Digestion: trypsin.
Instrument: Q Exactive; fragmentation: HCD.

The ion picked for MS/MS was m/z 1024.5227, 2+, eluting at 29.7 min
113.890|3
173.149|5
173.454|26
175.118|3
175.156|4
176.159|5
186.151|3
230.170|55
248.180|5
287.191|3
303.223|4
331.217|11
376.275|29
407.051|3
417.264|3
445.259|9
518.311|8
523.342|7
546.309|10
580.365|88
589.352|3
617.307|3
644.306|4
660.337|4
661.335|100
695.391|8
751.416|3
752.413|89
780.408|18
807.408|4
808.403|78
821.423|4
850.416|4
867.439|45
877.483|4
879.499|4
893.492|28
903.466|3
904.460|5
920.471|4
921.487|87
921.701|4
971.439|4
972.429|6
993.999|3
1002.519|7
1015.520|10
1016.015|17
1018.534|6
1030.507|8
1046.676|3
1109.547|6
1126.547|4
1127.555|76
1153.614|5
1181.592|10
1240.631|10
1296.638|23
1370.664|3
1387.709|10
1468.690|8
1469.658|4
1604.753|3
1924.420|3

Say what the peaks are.
376.275: y1 +K[TMT6plex]
523.342: y2 +F
580.365: y3 +G
695.391: y4 +D
752.413: y5 +G
867.439: y6 +N[Deamidated]
1030.507: y7 +Y
1127.555: y8 +P
1240.631: y9 +L
1387.709: y10 +F
331.217: b1 +[TMT6plex]-T
445.259: b2 +N
546.309: b3 +T
661.335: b4 +D
808.403: b5 +F
921.487: b6 +L
1018.534: b7 +P
1181.592: b8 +Y
1296.638: b9 +N[Deamidated]
1468.690: b11 +GD
850.416: y6-NH3
1109.547: y8-H2O
644.306: b4-NH3
904.460: b6-NH3
303.223: a1
417.264: a2
518.311: a3
780.408: a5
893.492: a6
1153.614: a8
1015.520: p-H2O²⁺
1016.015: p-NH3²⁺
230.170: intact tag

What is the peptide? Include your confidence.
[TMT6plex]-TNTDFLPYN[Deamidated]GDGFK[TMT6plex]
Confidence in the match: 99%

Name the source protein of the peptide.
Oxygen-evolving enhancer protein 2-1, chloroplastic (PSBP1, Q42029), residues 91 to 104.